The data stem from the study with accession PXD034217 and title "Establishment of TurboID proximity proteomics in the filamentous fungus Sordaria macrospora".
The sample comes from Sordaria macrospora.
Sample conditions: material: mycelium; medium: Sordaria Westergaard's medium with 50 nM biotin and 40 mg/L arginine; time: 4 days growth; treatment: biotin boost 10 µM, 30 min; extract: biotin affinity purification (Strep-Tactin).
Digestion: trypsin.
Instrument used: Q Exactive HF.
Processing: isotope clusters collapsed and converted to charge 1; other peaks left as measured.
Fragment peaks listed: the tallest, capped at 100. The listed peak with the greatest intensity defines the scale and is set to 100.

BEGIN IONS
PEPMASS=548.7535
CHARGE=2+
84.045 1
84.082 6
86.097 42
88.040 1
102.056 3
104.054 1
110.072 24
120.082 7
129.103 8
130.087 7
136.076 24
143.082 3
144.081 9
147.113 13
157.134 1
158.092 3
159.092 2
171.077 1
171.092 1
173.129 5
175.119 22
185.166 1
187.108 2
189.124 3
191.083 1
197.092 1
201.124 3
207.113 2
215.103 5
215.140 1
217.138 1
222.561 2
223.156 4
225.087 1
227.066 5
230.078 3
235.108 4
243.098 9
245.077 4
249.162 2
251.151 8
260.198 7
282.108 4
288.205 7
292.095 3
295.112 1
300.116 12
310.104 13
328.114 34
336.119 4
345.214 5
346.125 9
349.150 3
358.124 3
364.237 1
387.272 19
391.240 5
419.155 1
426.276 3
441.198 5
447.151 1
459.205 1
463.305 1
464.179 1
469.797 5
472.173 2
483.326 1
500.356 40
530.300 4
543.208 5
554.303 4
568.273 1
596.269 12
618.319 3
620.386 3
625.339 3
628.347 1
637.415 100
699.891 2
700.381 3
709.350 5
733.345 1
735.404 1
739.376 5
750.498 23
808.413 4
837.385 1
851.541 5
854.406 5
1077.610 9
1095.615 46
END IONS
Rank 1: [+27.9949]-DVDNAYMIK (prob. 70%)
Ion assignments:
  147.113 y1
  260.198 y2
  391.240 y3
  554.303 y4
  625.339 y5
  739.376 y6
  854.406 y7
  243.098 b2
  358.124 b3
  472.173 b4
  543.208 b5
  129.103 y1-H2O
  130.087 y1-NH3
  837.385 y7-NH3
  225.087 b2-H2O
  215.103 a2
  349.150 internal NAY
  464.179 internal DNAY
  84.082 imm. K-NH3
  86.097 imm. L/I
  88.040 imm. D
  104.054 imm. M
  136.076 imm. Y